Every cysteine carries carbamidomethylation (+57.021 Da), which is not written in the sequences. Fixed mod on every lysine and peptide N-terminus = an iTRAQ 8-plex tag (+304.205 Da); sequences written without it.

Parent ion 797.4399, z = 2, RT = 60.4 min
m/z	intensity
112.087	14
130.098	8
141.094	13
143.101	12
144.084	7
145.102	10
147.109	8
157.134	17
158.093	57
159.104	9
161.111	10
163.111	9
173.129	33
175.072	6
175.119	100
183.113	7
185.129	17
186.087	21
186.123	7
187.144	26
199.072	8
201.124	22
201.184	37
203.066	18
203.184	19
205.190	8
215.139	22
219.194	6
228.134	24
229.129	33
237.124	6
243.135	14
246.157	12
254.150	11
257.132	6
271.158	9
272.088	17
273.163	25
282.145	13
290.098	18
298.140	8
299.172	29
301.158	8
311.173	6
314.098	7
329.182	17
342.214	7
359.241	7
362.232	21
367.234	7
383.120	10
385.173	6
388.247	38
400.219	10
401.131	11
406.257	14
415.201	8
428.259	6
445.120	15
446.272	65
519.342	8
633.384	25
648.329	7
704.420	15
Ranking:
#1 TLNALESDSLAR 0.99
Modifications: only the fixed ones
Formula: C60[13C]7H116N19[15N]O24
Bonds covered: 9 of 11
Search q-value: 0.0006
Precursor neutral mass: 1592.865 Da
Assigned peaks:
y1: 175.119
y2: 246.157
y3: 359.241
y4: 446.272
y6: 648.329
b1: 406.257
b2: 519.342
b3: 633.384
b4: 704.420
y1-NH3: 158.093
y2-NH3: 229.129
y3-NH3: 342.214
y4-H2O: 428.259
int SDS-H2O: 272.088
int SDS: 290.098
int LNA: 299.172
immonium R-NH3: 112.087

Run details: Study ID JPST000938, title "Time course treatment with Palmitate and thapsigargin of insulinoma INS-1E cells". Sample: Rattus rattus. The sample: material: INS-1E insulinoma cells; strain: INS-1E. Cleaved with trypsin. The mass spectrometer used was LTQ Orbitrap Velos, with HCD as the fragmentation method.